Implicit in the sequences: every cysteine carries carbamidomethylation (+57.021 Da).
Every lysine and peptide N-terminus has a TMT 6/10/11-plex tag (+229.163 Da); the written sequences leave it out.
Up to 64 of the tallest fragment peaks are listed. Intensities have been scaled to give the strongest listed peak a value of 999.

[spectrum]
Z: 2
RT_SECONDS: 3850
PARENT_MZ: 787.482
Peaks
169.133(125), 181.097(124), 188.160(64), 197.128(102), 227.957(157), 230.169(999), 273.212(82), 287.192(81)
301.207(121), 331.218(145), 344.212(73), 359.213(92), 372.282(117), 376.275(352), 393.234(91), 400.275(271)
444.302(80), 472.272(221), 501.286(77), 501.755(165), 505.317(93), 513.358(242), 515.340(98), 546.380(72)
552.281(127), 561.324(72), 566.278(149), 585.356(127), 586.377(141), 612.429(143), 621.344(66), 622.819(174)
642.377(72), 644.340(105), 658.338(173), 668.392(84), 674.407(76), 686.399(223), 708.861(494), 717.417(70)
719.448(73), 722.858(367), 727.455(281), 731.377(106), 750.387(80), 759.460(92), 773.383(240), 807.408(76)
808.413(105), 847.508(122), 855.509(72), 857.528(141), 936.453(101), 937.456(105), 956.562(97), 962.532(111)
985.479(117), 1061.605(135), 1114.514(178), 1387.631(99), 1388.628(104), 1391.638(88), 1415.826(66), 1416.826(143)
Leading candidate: GLIVDQTIEK [high]
PTMs: only the fixed ones; Backbone bonds with an ion: 9 of 9; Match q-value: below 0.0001; Source protein: Protein numb (numb, P16554); Taxon: Drosophila melanogaster; Stretches of unproven order: none
Matched peaks: {"whole tag": 230.169, "y1": 376.275, "b5": 727.455, "b2": 400.275, "b3": 513.358, "b4": 612.429, "y7": 1061.605, "y5": 847.508, "a2": 372.282, "y6": 962.532, "b7": 956.562, "y2": 505.317, "b1": 287.192, "y4": 719.448, "b6": 855.509}

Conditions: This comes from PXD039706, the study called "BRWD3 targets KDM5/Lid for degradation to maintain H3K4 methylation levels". Source species: Drosophila melanogaster. Recorded for this sample: material: embryos; time: 18-24 h after egg laying; extract: anti-HA immunoprecipitation; mixed conditions: BRWD3-HA IP and Oregon-R control IP, 3 replicates each. Proteins were proteolysed with trypsin. Instrument: Orbitrap Fusion; fragmentation: HCD.